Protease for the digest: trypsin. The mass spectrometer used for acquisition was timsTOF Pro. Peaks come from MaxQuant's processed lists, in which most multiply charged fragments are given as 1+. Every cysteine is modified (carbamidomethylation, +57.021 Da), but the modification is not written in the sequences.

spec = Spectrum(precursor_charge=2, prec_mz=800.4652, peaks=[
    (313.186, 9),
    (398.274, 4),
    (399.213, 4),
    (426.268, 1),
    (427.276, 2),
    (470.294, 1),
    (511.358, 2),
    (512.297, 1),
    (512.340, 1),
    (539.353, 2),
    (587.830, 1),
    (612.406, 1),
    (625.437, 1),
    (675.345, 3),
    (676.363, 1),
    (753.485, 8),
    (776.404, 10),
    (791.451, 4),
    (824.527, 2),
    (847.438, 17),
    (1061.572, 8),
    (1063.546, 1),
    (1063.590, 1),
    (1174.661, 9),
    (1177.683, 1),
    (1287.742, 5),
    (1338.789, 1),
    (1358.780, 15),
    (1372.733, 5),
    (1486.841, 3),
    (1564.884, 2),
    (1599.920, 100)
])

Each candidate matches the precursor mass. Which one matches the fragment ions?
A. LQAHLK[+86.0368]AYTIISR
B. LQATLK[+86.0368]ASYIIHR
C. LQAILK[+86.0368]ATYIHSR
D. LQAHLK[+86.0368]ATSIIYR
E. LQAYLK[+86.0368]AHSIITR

It's C: LQAILK[+86.0368]ATYIHSR. In terms of matched b and y ions, the counts are 5 for A, 4 for B, 17 for C, 4 for D and 4 for E.

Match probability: 90%
Peak annotations:
399.213 → y3
512.297 → y4
675.345 → y5
776.404 → y6
847.438 → y7
1061.572 → y8
1174.661 → y9
587.830 → y9++
1287.742 → y10
1358.780 → y11
1486.841 → y12
313.186 → b3
426.268 → b4
539.353 → b5
753.485 → b6
824.527 → b7
1338.789 → b11
398.274 → a4
511.358 → a5
791.451 → precursor-H2O++
1599.920 → precursor
512.340 → internal AILK[+86.0368]